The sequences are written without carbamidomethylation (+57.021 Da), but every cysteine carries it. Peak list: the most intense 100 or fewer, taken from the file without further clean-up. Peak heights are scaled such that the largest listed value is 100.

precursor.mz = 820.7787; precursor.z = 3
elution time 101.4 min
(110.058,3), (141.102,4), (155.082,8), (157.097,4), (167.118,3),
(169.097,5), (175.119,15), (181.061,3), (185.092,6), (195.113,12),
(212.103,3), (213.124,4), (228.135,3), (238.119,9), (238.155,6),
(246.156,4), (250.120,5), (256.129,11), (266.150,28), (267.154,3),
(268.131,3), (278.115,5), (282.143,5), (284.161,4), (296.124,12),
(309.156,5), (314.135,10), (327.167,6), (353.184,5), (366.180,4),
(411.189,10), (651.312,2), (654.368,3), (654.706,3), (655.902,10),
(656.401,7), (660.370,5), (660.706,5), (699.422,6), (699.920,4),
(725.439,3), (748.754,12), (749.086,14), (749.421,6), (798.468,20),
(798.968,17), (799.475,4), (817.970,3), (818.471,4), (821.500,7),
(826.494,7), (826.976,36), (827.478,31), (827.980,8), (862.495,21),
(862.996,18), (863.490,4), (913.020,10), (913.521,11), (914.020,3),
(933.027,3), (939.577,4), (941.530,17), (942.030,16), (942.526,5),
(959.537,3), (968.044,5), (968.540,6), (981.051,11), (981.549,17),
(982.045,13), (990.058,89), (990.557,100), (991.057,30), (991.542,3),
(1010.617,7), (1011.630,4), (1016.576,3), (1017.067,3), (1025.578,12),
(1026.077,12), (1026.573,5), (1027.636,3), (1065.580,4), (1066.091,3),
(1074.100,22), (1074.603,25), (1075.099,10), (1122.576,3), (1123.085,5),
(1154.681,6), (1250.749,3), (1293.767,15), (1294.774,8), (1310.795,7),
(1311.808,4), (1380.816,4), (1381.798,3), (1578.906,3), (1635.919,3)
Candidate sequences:
#1 [Acetyl]-SSPPAPGTAGPTSPSVALTNLALRR	99%
Modifications: acetylation on the N-terminus; Formula: C106H178N32O35; Theoretical neutral mass: 2459.3132 Da; Precursor mass error: +0.4 ppm; Bond coverage: 13 of 24; Measured neutral mass: 2459.314 Da; Order not shown by the fragments: S1-S2, P11-T12, P14-V16, A17-R24
Labelled peaks:
int PA-CO 141.102
int PG 155.082
int SP-CO 157.097
int PP-CO 167.118
int PA 169.097
y1 175.119
int SP 185.092
int PP 195.113
int NL 228.135
int PGT-H2O 238.119
int PGT 256.129
int PPA 266.150
int PPA M+1 267.154
int SPP 282.143
int PSV 284.161
b3-H2O 296.124
b3 314.135
int APGT 327.167
int SPPA 353.184
b4 411.189
y12²⁺ 655.902
y12²⁺ M+1 656.401
y13²⁺ 699.422
y13²⁺ M+1 699.920
y6-NH3 725.439
y23³⁺ 748.754
y23³⁺ M+1 749.086
y23³⁺ M+2 749.421
y15²⁺ 798.468
y15²⁺ M+1 798.968
y15²⁺ M+2 799.475
y16-H2O²⁺ 817.970
y16-NH3²⁺ 818.471
y7-NH3 826.494
y16²⁺ 826.976
y16²⁺ M+1 827.478
y16²⁺ M+2 827.980
y17²⁺ 862.495
y17²⁺ M+1 862.996
y17²⁺ M+2 863.490
y18²⁺ 913.020
y18²⁺ M+1 913.521
y18²⁺ M+2 914.020
y8-NH3 939.577
y19²⁺ 941.530
y19²⁺ M+1 942.030
y19²⁺ M+2 942.526
y20-H2O²⁺ 981.051
y20-NH3²⁺ 981.549
y20-NH3²⁺ M+1 982.045
y20²⁺ 990.058
y20²⁺ M+1 990.557
y20²⁺ M+2 991.057
y9-NH3 1010.617
y21-H2O²⁺ 1016.576
y21²⁺ 1025.578
y21²⁺ M+1 1026.077
y21²⁺ M+2 1026.573
y9 1027.636
y22-NH3²⁺ 1065.580
y22-NH3²⁺ M+1 1066.091
y22²⁺ 1074.100
y22²⁺ M+1 1074.603
y22²⁺ M+2 1075.099
y12-NH3 1293.767
y12-NH3 M+1 1294.774
y12 1310.795
y12 M+1 1311.808
y15-NH3 1578.906
y16-NH3 1635.919

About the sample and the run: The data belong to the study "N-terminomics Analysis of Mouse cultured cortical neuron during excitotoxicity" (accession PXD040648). This sample is of Mus musculus origin. Sample conditions: strain: C57BL/6; material: primary cortical neurons (embryonic, 7 days in vitro); medium: neurobasal medium with B27; extract: N-terminal peptide enrichment (TAILS); fraction: fraction 1. Protease for the digest: trypsin. The spectra come from LTQ Orbitrap, and fragmentation was by HCD.